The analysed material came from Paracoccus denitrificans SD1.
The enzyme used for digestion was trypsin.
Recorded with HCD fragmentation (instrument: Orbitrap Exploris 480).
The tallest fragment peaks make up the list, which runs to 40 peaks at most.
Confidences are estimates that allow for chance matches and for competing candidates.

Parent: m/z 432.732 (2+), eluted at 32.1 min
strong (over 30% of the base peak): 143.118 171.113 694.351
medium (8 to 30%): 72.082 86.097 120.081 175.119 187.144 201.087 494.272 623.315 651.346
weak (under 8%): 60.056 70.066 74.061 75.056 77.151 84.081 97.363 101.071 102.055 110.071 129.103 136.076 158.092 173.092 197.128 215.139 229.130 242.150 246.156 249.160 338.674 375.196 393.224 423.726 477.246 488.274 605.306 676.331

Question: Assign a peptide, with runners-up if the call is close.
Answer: GIAETFAR
Reliability: 0.99

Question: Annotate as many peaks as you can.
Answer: a2 = 143.118; y6 = 694.351; b2 = 171.113; L/I immonium = 86.097; y4 = 494.272; y5 = 623.315; F immonium = 120.081; y1 = 175.119; AE internal = 201.087; y2 = 246.156; AE-CO internal = 173.092; b3 = 242.150; y3 = 393.224; y6-H2O++ = 338.674; T immonium = 74.061; y5-H2O = 605.306; E immonium = 102.055; y2-NH3 = 229.130; y4-NH3 = 477.246; prec-H2O++ = 423.726; y1-NH3 = 158.092

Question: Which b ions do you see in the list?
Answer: b2 and b3.

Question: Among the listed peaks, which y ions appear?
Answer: y1, y2, y3, y4, y5 and y6.